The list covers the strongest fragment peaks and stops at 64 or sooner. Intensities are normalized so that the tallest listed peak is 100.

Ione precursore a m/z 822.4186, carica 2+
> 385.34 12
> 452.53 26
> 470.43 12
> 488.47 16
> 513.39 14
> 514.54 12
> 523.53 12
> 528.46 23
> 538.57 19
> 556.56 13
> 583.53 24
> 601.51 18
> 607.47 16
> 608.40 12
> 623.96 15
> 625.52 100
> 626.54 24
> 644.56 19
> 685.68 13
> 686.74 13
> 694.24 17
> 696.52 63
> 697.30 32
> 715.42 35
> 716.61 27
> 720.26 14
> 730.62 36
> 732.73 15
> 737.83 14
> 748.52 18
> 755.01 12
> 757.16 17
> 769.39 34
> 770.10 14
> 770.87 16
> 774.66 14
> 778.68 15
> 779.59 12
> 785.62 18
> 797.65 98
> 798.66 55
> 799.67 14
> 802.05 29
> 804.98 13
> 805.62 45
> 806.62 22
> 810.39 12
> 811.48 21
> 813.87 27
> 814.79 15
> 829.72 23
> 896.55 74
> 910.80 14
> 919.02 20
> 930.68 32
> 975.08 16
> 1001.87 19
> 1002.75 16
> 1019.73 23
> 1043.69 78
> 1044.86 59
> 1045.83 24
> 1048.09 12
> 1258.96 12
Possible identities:
  ISGETIFVTAPHEATA, 0.99
Modifications: none
Precursor error: +1.5 ppm
Share of listed intensity explained: 51%
Cleavages seen: 8 of 15
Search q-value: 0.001
Taxon: Homo sapiens
Precursor neutral mass: 1642.823 Da
Assignments: 625.52 is y6, 797.65 is y8, 1043.69 is y10, 896.55 is y9, 696.52 is y7, 1044.86 is y10 13C, 798.66 is y8 13C, 730.62 is b7-H2O, 930.68 is b9-H2O, 813.87 is p-H2O 2+, 626.54 is y6 13C, 583.53 is b6-H2O, 528.46 is y5, 1019.73 is b10, 601.51 is b6, 748.52 is b7, 694.24 is y13 2+, 488.47 is b5, 607.47 is y6-H2O, 470.43 is b5-H2O

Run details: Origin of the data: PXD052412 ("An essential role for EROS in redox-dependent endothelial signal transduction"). organism=Homo sapiens. Enzyme used for proteolysis: trypsin. Data were collected with CID fragmentation on LTQ Orbitrap Elite. Fragment m/z values are accurate only to about 0.5.